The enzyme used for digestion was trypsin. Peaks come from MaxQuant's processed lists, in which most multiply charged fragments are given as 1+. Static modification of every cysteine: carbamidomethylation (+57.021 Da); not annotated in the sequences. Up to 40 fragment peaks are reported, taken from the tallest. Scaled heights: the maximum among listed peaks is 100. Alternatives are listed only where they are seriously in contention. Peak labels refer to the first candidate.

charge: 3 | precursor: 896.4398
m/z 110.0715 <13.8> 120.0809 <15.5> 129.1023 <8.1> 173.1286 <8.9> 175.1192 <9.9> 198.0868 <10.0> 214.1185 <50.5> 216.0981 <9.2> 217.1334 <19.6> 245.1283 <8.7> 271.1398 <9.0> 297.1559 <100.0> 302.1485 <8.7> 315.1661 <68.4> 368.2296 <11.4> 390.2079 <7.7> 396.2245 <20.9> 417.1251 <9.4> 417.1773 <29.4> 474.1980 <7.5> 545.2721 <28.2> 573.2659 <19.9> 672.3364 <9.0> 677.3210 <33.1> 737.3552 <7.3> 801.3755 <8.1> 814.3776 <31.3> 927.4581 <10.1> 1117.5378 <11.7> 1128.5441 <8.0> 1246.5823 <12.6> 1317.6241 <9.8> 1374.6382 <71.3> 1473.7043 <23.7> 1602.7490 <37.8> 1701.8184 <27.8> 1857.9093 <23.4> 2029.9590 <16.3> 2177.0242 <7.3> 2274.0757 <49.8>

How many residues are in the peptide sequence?
Number of residues: 25.

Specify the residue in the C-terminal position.
The residue is arginine (R).

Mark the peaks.
y1 at 175.12, y3 at 390.21, y6 at 677.32, y7 at 814.38, y8 at 927.46, y9 at 1117.54, y10 at 1246.58, y11 at 1317.62, y12 at 1374.64, y13 at 1473.70, y13^2 at 737.36, y14 at 1602.75, y15 at 1701.82, y17 at 1857.91, y19 at 2029.96, y20 at 2177.02, y21 at 2274.08, b2 at 214.12, b3 at 315.17, y21-18^2 at 1128.54, b3-18 at 297.16, b4-18 at 396.22, internal-NT-18 at 198.09, internal-NT at 216.10, internal-PF-28 at 217.13, internal-PF at 245.13, internal-PFG at 302.15, internal-PFGD at 417.18, internal-PFGDG at 474.20, internal-PFGDGV at 573.27, immonium H at 110.07, immonium F at 120.08

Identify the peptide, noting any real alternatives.
VNTVPFGDGVVEVGAEW(+3.99)IHGTEQSR (fairly confident, 90%)

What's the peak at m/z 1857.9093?
Assignment for m/z 1857.9093: y17, i.e. the last 17 residues (GVVEVGAEWIHGTEQSR), charge 1+.